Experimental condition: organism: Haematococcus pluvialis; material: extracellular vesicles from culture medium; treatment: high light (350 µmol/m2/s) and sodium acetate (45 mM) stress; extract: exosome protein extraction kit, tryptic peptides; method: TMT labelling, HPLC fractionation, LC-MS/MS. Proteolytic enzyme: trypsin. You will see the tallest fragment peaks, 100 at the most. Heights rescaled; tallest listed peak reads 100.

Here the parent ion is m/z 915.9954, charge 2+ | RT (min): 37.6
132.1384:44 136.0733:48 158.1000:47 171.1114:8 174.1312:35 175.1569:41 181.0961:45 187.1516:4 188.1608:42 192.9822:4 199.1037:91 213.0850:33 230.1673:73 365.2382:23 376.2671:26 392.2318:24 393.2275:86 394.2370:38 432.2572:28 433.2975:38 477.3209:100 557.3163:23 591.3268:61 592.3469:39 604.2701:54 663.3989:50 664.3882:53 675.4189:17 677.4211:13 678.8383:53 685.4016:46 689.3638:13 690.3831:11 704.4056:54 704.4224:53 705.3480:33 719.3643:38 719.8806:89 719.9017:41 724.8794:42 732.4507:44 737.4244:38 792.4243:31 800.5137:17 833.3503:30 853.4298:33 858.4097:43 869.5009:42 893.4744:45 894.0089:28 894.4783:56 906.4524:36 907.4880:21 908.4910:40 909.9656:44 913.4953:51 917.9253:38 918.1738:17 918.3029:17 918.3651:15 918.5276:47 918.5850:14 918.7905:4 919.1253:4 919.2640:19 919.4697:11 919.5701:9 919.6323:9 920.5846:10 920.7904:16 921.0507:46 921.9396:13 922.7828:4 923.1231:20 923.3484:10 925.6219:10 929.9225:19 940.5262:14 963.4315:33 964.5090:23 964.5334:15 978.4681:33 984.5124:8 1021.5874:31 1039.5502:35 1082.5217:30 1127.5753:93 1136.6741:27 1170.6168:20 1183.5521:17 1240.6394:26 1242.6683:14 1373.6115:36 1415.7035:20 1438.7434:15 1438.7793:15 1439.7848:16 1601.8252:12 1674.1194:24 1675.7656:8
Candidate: (tmt)-YPTLYATEADTK(tmt) (99%)
Calculated mass: 1829.9817 Da | Mass error: -3.0 ppm | Backbone bonds with an ion: 10 of 11 | Residues whose order the peaks leave open: P2-T3
Fragment annotation: {"477.3209": "y(2)", "1127.5753": "y(8)", "719.8806": "y(11)^2+", "393.2275": "b(1)", "230.1673": "cleaved tag", "591.3268": "b(3)", "704.4224": "b(4)", "663.3989": "y(4)", "136.0733": "Imm-Y", "893.4744": "y(6)", "592.3469": "y(3)", "1039.5502": "b(7)", "792.4243": "y(5)", "1240.6394": "y(9)", "376.2671": "y(1)", "365.2382": "a(1)", "964.5090": "y(7)", "907.4880": "prec-NH3^2+", "1439.7848": "y(11) isotope", "1438.7793": "y(11)"}